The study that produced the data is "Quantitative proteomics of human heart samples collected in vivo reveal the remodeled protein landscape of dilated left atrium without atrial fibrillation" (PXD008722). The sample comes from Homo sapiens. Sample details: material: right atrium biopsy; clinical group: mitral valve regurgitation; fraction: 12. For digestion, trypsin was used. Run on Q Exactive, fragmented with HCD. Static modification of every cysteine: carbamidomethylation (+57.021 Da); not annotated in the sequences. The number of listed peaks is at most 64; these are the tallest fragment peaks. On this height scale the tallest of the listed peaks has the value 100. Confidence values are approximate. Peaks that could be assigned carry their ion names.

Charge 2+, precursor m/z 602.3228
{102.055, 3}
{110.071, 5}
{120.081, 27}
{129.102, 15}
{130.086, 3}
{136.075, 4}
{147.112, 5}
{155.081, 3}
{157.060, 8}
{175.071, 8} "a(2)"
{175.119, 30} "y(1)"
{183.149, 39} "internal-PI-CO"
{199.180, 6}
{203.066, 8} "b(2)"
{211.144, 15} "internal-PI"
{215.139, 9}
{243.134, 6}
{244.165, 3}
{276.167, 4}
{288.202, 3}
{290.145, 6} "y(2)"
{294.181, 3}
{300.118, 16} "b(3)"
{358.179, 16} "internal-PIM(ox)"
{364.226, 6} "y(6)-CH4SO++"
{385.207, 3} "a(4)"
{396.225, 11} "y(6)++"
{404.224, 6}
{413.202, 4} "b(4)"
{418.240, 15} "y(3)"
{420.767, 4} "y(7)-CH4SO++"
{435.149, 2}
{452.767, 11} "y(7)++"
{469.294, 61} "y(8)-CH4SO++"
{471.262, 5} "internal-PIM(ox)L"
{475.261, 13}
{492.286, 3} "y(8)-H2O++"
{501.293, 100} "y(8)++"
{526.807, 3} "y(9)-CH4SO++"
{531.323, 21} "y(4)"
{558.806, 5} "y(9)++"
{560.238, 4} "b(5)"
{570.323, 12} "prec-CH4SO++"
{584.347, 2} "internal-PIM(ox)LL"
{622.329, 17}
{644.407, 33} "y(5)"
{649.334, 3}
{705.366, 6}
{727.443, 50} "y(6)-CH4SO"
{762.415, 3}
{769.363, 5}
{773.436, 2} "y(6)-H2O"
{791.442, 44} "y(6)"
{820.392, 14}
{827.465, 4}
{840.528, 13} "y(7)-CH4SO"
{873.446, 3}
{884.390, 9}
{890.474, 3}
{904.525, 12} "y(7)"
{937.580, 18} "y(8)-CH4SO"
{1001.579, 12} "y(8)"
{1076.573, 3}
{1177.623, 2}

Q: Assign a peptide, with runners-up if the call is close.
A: SDPIM(ox)LLKDR 0.99

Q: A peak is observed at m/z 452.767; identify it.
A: m/z 452.767 is labelled y(7)++, which refers to the last 7 residues (IMLLKDR), charge 2+.

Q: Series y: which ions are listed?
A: y1, y2, y3, y4, y5, y6, y7, y8 and y9.

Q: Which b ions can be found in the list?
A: b2, b3, b4 and b5.